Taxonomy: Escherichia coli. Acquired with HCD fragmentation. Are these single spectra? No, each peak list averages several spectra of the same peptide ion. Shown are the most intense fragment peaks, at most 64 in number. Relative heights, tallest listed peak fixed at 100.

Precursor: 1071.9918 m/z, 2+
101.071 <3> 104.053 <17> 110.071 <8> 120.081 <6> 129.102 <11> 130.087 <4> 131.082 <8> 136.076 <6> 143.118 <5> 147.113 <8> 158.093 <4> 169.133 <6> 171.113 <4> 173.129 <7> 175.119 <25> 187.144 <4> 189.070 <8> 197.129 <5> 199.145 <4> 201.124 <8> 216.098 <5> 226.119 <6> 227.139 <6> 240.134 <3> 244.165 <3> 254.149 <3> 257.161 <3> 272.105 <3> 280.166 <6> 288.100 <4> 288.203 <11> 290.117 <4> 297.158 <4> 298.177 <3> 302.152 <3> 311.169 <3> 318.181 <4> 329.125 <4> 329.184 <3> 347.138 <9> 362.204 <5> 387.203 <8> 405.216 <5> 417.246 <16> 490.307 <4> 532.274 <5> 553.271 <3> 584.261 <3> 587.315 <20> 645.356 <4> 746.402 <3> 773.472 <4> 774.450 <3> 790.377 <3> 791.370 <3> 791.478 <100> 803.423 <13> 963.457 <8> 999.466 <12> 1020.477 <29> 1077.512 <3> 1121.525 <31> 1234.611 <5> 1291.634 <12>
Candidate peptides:
* MGGLRSCM[Oxidation]GLTGC[Carbamidomethyl]GTIDELR (0.80)
* M[Oxidation]GGLRSCMGLTGC[Carbamidomethyl]GTIDELR (0.20)
The fragments leave the site open.
Protein match: Inosine-5'-monophosphate dehydrogenase (guaB, P0ADG7) | Residues: 435-454 | Organism: Escherichia coli
Fragment annotation under the best match:
101.071 <3> [unassigned] 104.053 <17> [imm M] 110.071 <8> [unassigned] 120.081 <6> [unassigned] 129.102 <11> [unassigned] 130.087 <4> [unassigned] 131.082 <8> [unassigned] 136.076 <6> [unassigned] 143.118 <5> [unassigned] 147.113 <8> [unassigned] 158.093 <4> [y1-NH3] 169.133 <6> [unassigned] 171.113 <4> [unassigned] 173.129 <7> [unassigned] 175.119 <25> [y1] 187.144 <4> [unassigned] 189.070 <8> [b2] 197.129 <5> [unassigned] 199.145 <4> [unassigned] 201.124 <8> [unassigned] 216.098 <5> [unassigned] 226.119 <6> [unassigned] 227.139 <6> [unassigned] 240.134 <3> [unassigned] 244.165 <3> [unassigned] 254.149 <3> [unassigned] 257.161 <3> [unassigned] 272.105 <3> [unassigned] 280.166 <6> [unassigned] 288.100 <4> [unassigned] 288.203 <11> [y2] 290.117 <4> [unassigned] 297.158 <4> [unassigned] 298.177 <3> [unassigned] 302.152 <3> [unassigned] 311.169 <3> [unassigned] 318.181 <4> [unassigned] 329.125 <4> [unassigned] 329.184 <3> [int. GLTG] 347.138 <9> [unassigned] 362.204 <5> [unassigned] 387.203 <8> [unassigned] 405.216 <5> [unassigned] 417.246 <16> [y3] 490.307 <4> [unassigned] 532.274 <5> [y4] 553.271 <3> [unassigned] 584.261 <3> [unassigned] 587.315 <20> [unassigned] 645.356 <4> [y5] 746.402 <3> [y6] 773.472 <4> [unassigned] 774.450 <3> [unassigned] 790.377 <3> [unassigned] 791.370 <3> [unassigned] 791.478 <100> [unassigned] 803.423 <13> [y7] 963.457 <8> [y8] 999.466 <12> [unassigned] 1020.477 <29> [y9] 1077.512 <3> [unassigned] 1121.525 <31> [y10] 1234.611 <5> [y11] 1291.634 <12> [y12]